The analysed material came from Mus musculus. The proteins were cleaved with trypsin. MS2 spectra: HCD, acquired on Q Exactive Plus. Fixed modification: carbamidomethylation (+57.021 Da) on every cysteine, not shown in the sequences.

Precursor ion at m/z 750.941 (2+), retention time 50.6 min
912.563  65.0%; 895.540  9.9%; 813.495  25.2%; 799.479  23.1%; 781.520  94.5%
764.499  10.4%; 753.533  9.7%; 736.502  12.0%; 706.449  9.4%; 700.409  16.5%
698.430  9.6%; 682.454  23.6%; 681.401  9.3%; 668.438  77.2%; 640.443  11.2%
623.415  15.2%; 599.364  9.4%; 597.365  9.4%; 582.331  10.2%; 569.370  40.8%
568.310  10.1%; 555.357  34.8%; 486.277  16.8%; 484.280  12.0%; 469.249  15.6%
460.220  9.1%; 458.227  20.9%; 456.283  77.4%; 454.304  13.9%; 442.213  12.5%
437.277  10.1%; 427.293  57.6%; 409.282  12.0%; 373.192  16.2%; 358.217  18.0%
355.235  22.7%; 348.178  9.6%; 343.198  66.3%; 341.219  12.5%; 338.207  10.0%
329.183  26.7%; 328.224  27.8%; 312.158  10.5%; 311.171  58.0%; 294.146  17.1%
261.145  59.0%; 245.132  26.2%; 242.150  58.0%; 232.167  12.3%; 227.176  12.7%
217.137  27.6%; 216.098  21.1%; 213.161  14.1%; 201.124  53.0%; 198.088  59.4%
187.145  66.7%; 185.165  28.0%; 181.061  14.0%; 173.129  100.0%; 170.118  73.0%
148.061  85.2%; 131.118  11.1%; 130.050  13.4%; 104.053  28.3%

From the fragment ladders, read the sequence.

A neutral mass of 1499.867 Da follows from the precursor at m/z 750.941 with charge 2+.

Reading the y ions from the C-terminus, with water plus a proton (19.018) as the start:
y1 148.061: +129.043 = E
y2 261.145: +113.084 = L/I
y3 348.178: +87.033 = S
How far from the last y ion to MH+? 1152.70 = an unread stretch

With a proton (1.007) as the starting point, the b ladder from the N-terminus reads:
b2 213.161: +212.154 = a gap that could be L/I + V
b? 427.293: +214.132 = a gap that could be L/I + T
b? 555.357: +128.064 = Q
b? 668.438: +113.081 = L/I
b? 781.520: +113.082 = L/I
b? 912.563: +131.043 = M

Between the cleavages of b 912.563 and y 348.178, by the precursor mass: 241.14 = a gap that could be L/I + Q

These singly charged ions give only part of the sequence: <gap 212.154><gap 214.132>QLLM<gap 241.14>SLE. I and L are not distinguished.

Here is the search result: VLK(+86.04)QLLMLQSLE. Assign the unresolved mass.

Gap 212.154 -> VL (212.152)
Gap 214.132 -> K(+86.04) (214.132)
Gap 241.14 -> LQ (241.143)
The peptide's calculated mass is 1499.863 Da.

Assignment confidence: probable, 90%
Annotation: M immonium 104.053, y1-H2O 130.050, y1 148.061, a2 185.165, b2 213.161, y2 261.145, int LQS-H2O 311.171, int LQS 329.183, y3 348.178, int QLL 355.235, int LLM 358.217, int MLQ 373.192, b3-H2O 409.282, b3 427.293, int LK(+86.04)Q 456.283, y4-H2O 458.227, int MLQS 460.220, int QLLM 486.277, b4 555.357, int LK(+86.04)QL 569.370, a5 640.443, b5 668.438, b6-NH3 764.499, b6 781.520, b7-NH3 895.540, b7 912.563